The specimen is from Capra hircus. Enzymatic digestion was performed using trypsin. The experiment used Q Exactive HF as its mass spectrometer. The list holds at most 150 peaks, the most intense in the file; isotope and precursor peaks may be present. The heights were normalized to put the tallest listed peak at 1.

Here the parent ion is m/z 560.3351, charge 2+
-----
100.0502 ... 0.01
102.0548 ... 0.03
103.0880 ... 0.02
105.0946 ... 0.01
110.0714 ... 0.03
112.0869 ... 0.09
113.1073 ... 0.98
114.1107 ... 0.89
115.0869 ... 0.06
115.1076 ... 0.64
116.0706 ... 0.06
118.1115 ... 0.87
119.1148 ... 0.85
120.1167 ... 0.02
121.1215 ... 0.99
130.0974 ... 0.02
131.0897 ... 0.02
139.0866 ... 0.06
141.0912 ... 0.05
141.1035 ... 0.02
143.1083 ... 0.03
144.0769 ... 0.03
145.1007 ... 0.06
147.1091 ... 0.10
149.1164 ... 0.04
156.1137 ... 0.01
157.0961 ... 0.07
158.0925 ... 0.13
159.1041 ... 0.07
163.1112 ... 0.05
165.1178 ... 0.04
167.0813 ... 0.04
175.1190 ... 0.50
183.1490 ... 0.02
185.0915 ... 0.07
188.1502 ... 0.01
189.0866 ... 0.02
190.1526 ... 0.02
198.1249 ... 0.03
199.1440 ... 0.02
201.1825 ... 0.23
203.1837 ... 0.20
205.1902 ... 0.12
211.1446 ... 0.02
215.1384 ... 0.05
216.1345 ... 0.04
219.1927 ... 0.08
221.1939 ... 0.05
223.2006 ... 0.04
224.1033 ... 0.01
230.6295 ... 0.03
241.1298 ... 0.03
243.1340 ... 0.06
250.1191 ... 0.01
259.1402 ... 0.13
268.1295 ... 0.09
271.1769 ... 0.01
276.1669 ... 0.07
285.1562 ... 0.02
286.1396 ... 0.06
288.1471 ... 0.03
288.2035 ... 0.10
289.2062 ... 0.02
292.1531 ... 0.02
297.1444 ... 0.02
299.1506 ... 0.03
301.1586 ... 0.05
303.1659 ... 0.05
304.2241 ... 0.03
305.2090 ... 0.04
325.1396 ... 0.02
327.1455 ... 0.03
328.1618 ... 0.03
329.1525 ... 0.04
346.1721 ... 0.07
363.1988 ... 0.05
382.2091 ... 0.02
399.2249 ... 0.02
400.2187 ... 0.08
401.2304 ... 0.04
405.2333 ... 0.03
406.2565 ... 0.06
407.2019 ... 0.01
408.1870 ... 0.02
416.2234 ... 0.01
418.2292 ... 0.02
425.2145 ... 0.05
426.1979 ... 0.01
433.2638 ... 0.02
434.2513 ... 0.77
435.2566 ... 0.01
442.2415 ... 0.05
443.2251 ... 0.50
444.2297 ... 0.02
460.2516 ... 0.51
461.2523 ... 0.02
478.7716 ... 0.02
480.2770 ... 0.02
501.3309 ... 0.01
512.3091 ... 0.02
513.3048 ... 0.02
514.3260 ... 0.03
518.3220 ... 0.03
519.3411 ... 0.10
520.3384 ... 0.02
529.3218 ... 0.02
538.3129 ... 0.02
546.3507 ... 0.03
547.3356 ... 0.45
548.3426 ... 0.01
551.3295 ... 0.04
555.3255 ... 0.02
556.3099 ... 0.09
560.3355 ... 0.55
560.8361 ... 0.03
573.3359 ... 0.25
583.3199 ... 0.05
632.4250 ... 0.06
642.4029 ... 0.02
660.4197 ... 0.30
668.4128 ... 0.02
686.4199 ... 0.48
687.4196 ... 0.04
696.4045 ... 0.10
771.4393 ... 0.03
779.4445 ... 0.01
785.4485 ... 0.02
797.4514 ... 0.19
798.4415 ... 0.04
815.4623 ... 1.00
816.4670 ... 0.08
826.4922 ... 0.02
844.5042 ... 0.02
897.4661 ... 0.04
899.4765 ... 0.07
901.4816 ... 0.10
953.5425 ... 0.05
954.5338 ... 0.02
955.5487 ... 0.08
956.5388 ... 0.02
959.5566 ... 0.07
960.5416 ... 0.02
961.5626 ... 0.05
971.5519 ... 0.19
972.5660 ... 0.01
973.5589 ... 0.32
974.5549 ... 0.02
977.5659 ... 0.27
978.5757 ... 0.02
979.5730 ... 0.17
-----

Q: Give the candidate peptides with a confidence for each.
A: [iTRAQ8plex]-EILPSTR
ID confidence: high, 98%

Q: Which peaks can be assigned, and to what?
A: immonium E (102.0548); immonium R-NH3 (112.0869); reporter ion (113.1073); reporter ion (114.1107); reporter ion (115.1076); reporter ion (118.1115); reporter ion (119.1148); reporter ion (120.1167); reporter ion (121.1215); internal-PS-CO (157.0961); y1-NH3 (158.0925); internal-PS-H2O (167.0813); y1 (175.1190); internal-LP-CO (183.1490); internal-PS (185.0915); internal-ST (189.0866); internal-LP (211.1446); y4++ (230.6295); y2-NH3 (259.1402); internal-PST-H2O (268.1295); y2 (276.1669); internal-PST (286.1396); y3-NH3 (346.1721); y3 (363.1988); internal-LPST (399.2249); a1 (406.2565); b1 (434.2513); b1 isotope (435.2566); y4-H2O (442.2415); y4-NH3 (443.2251); y4-NH3 isotope (444.2297); y4 (460.2516); y4 isotope (461.2523); a2 (519.3411); b2 (547.3356); b2 isotope (548.3426); precursor-H2O++ (551.3295); y5-H2O (555.3255); y5-NH3 (556.3099); precursor++ (560.3355); precursor++ isotope (560.8361); y5 (573.3359); a3 (632.4250); b3 (660.4197); y6-H2O (668.4128); y6 (686.4199); y6 isotope (687.4196); b5-H2O (826.4922); b5 (844.5042)

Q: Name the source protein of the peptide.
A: Staphylococcal nuclease domain-containing protein (SND1, A0A452FU71), residues 770 to 776 (shared; other genes: 5).

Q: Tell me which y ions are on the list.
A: y1, y2, y3, y4, y5 and y6.

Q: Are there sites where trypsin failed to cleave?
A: None.

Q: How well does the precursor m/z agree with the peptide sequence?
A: Theoretical m/z = 560.3374, thus error = -4.1 ppm.